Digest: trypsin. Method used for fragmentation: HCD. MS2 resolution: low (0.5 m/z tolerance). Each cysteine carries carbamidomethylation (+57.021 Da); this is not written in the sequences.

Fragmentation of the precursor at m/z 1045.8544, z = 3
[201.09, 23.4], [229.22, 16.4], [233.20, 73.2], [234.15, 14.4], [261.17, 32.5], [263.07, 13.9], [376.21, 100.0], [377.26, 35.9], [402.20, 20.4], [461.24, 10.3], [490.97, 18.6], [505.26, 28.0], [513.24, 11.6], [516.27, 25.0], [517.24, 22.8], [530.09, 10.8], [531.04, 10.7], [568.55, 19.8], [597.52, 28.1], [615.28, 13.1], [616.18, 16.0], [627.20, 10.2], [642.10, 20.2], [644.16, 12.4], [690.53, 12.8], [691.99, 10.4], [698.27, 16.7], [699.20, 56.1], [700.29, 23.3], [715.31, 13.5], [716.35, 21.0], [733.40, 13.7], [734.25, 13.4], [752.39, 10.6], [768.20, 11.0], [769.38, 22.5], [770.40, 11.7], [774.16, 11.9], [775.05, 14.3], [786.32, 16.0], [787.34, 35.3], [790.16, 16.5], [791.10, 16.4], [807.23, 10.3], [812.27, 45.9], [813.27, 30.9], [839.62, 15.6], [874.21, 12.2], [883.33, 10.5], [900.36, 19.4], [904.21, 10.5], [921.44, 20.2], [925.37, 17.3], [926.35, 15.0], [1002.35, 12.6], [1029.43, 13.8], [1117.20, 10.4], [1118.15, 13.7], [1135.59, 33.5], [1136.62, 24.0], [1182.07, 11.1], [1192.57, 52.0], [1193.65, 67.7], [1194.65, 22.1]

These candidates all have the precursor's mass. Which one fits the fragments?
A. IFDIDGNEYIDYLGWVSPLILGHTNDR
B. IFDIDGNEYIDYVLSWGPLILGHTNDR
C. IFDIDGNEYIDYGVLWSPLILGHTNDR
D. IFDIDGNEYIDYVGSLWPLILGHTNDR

Candidate B: IFDIDGNEYIDYVLSWGPLILGHTNDR. b and y ions matched to peaks: 13 for A, 16 for B, 13 for C and 14 for D.

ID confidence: 99%
Interpreted peaks:
| m/z | ion |
|---|---|
| 233.20 | a2+ |
| 261.17 | b2+ |
| 376.21 | b3+ |
| 377.26 | b3+ M+1 |
| 461.24 | a4+ |
| 505.26 | y4+ |
| 568.55 | y10++ |
| 642.10 | y5+ |
| 699.20 | y6+ |
| 700.29 | y6+ M+1 |
| 733.40 | y13++ |
| 790.16 | y14++ |
| 812.27 | y7+ |
| 813.27 | y7+ M+1 |
| 839.62 | y15++ |
| 883.33 | y23+++ |
| 904.21 | b8+ |
| 925.37 | y8+ |
| 1135.59 | y10+ |
| 1136.62 | y10+ M+1 |
| 1192.57 | y11+ |